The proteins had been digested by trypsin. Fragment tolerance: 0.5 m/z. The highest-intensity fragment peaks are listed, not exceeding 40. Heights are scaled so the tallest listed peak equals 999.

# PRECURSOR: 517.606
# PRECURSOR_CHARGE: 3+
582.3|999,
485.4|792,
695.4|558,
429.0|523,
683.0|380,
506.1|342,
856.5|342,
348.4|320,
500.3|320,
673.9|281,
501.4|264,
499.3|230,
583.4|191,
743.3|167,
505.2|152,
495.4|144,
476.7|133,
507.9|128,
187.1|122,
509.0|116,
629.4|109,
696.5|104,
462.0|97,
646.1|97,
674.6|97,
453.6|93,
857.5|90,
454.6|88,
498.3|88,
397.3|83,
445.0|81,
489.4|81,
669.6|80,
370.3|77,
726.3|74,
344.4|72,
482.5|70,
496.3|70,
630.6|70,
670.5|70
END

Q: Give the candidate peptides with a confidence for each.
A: SVEEALNILSFSNK (confident, 99%)

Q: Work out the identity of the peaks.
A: 187.1 b2, 348.4 y3 or y6²⁺, 429.0 b8²⁺, 462.0 y8²⁺, 485.4 b9²⁺, 495.4 y4, 498.3 b5-H2O, 582.3 y5, 583.4 y5 13C, 629.4 b6, 646.1 b12²⁺, 673.9 y12-H2O²⁺, 683.0 y12²⁺, 695.4 y6, 696.5 y6 13C, 743.3 b7, 856.5 b8, 857.5 b8 13C